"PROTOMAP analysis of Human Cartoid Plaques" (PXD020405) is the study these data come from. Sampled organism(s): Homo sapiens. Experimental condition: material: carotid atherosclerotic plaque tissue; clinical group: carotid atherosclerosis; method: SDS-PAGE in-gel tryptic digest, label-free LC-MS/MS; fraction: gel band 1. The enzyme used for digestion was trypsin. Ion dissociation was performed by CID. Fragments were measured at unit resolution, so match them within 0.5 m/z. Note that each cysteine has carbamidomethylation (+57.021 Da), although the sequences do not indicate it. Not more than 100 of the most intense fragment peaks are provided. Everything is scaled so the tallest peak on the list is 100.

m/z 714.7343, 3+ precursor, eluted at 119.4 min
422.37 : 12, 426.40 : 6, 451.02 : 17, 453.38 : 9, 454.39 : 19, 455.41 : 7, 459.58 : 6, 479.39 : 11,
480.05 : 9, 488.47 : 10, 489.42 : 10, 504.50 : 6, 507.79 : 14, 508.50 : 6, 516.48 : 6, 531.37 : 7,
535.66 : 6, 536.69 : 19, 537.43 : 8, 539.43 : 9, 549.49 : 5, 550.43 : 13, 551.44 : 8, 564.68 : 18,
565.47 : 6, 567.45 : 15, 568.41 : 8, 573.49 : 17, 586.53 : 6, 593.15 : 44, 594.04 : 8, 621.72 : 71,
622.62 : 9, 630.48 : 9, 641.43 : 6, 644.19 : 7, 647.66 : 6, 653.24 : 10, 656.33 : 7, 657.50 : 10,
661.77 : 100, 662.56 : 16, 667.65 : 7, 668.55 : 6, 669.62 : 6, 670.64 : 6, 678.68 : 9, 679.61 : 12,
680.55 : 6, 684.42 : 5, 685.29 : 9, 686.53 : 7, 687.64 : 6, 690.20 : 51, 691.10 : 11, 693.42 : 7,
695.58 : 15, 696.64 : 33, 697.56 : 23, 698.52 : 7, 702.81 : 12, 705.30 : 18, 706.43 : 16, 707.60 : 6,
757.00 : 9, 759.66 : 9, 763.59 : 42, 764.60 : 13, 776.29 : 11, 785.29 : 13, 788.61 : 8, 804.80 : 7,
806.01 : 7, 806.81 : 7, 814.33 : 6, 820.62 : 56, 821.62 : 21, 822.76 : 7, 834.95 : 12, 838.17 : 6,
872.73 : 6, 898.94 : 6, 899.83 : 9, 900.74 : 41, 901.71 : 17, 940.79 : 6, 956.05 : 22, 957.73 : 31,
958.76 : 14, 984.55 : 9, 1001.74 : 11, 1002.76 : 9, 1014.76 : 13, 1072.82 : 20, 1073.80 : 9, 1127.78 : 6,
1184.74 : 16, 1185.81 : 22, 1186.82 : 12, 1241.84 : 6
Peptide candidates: no confident match
Neutral mass: 2141.181 Da